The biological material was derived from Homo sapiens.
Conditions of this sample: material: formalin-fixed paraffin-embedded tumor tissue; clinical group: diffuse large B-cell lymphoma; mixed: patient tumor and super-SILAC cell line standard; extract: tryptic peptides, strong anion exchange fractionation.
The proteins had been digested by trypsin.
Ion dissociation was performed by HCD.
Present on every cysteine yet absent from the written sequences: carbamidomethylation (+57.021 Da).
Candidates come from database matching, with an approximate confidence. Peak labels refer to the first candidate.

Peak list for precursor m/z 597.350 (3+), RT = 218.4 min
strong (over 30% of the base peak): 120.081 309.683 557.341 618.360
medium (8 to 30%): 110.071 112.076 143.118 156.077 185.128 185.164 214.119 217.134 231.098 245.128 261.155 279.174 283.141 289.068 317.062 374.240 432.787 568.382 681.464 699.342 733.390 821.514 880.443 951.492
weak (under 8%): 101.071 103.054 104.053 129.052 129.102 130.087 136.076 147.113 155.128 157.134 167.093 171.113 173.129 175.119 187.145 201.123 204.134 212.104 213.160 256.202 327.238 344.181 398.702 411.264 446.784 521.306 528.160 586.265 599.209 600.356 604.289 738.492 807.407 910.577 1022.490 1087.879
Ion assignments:
  120.081 immonium F
  129.102 y1-H2O
  130.087 y1-NH3
  147.113 y1
  171.113 b3^2
  185.164 internal VL-CO
  204.134 y2
  213.160 internal VL
  217.134 internal PF-CO
  245.128 internal PF
  261.155 y3
  309.683 y6^2
  374.240 y4
  411.264 b8-H2O^2
  446.784 b9-H2O^2
  521.306 y5
  568.382 b5
  618.360 y6
  681.464 b6
  733.390 y7
  738.492 b7
  821.514 b8-H2O
  910.577 b9
  951.492 y9
ID: (ac)-GKLKVLGTAFDPFLGGK (0.90)
Modified residues: acetylation on the N-terminus | Monoisotopic mass: 1789.0138 Da | Bond coverage: 13 of 16 | Protein: Heat shock protein 105 kDa (HSPH1, Q92598) | Residues: 218-234 | Protein's organism: Homo sapiens